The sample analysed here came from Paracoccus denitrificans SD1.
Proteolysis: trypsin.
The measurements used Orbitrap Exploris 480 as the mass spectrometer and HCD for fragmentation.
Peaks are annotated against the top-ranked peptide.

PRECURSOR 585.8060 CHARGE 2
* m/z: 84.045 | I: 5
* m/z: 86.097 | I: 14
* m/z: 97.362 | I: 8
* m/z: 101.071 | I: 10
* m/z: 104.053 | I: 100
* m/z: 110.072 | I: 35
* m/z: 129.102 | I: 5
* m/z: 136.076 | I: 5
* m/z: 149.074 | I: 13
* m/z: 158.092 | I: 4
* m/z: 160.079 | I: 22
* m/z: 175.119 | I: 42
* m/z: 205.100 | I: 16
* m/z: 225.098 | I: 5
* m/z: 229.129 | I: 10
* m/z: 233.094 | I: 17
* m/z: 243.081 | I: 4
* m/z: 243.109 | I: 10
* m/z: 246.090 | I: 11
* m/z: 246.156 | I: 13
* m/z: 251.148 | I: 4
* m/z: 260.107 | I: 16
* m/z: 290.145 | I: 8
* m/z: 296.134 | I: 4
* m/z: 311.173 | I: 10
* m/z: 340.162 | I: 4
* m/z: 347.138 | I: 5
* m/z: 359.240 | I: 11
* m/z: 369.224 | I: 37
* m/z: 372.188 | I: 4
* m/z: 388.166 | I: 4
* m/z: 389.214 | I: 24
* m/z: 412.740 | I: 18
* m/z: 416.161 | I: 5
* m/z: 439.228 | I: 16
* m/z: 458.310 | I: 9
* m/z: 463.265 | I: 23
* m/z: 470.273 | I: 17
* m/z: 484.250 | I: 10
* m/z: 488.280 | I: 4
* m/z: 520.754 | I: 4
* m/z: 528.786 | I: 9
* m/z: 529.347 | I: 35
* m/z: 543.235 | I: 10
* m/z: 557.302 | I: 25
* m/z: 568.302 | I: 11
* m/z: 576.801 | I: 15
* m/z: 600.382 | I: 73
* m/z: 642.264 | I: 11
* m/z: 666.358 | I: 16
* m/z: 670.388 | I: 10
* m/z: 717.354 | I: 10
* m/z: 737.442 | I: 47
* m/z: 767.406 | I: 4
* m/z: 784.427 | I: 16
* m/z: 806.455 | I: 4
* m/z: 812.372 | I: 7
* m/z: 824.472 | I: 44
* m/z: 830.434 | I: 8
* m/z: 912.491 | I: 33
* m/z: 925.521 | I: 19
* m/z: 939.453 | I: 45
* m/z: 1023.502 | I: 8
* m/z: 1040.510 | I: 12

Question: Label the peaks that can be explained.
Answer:
mz,ion
86.097,Imm-L/I
104.053,Imm-M
110.072,Imm-H
158.092,y1-NH3
175.119,y1
205.100,int(MT-CO)
225.098,int(SH)
229.129,y2-NH3
233.094,int(MT)
246.090,b3
246.156,y2
296.134,int(SHA)
347.138,b4
359.240,y3
369.224,y7++
412.740,y8++
416.161,b5-H2O
458.310,y4
463.265,y9++
528.786,y10++
529.347,y5
576.801,precursor-H2O++
600.382,y6
642.264,b7
737.442,y7
806.455,y8-H2O
812.372,b9
824.472,y8
925.521,y9

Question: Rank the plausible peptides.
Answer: GGMTSHAAVIAR
Certainty: high

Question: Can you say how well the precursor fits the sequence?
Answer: Using the theoretical m/z of 585.8060, one obtains an error of -0.1 ppm.

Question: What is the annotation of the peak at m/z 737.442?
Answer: The peak at m/z 737.442 is the ion y7, which here means the last 7 residues (HAAVIAR), charge 1+.

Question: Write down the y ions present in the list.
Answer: y1, y2, y3, y4, y5, y6, y7, y8, y9 and y10.